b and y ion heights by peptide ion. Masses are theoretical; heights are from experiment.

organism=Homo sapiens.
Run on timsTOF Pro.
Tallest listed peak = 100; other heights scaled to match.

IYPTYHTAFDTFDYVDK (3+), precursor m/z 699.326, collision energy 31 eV
910.412: 100 y15 2+
811.362: 74 y13 2+
361.208: 57 y3
861.886: 52 y14 2+
1002.441: 52 y8
991.944: 51 y16 2+
524.271: 47 y4
262.140: 44 y2
1220.547: 42 y10
729.830: 41 y12 2+
444.211: 32 y7 2+
786.367: 31 y6
1321.595: 30 y11
729.340: 30 b12 2+
374.207: 29 b3
575.259: 29 y9 2+
1149.510: 27 y9
947.462: 25 b8
887.415: 24 y7
1458.654: 22 y12
639.298: 18 y5

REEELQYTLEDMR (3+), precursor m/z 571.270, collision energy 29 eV
663.313: 100 y5
657.320: 97 b5
646.312: 83 b10 2+
550.229: 79 y4
785.379: 56 b6
927.424: 29 y7
764.361: 24 y6
544.236: 21 b4

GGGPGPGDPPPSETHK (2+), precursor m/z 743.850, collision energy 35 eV
698.347: 100 y6
595.247: 81 b8
892.452: 79 y8
1102.480: 62 b13
326.146: 57 b5
480.220: 55 b7
692.300: 38 b9
1161.553: 35 y11
789.353: 34 b10
1007.479: 33 y9
795.400: 31 y7
1064.501: 26 y10

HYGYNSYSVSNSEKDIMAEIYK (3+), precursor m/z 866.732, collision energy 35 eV
1121.023: 100 y19 2+
922.908: 95 b16 2+
938.953: 89 y16 2+
1226.542: 89 b21 2+
1149.533: 86 y20 2+
1231.065: 70 y21 2+
310.176: 69 y2
301.130: 58 b2
1023.947: 58 b18 2+
1272.528: 57 b11
722.289: 52 b6
988.428: 49 b17 2+
1071.453: 42 b9
635.257: 41 b5
982.491: 40 y8
982.469: 38 y17 2+

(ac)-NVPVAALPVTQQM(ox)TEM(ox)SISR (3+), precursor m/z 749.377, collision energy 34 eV
721.834: 100 y12 2+
804.461: 85 b8
862.421: 66 y15 2+
826.903: 64 y14 2+
523.287: 58 b5
594.325: 31 b6
707.409: 24 b7
1442.661: 17 y12

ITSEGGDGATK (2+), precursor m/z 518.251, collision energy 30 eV
660.284: 100 b7
734.332: 61 y8
605.289: 32 y7
821.364: 29 y9
922.411: 24 y10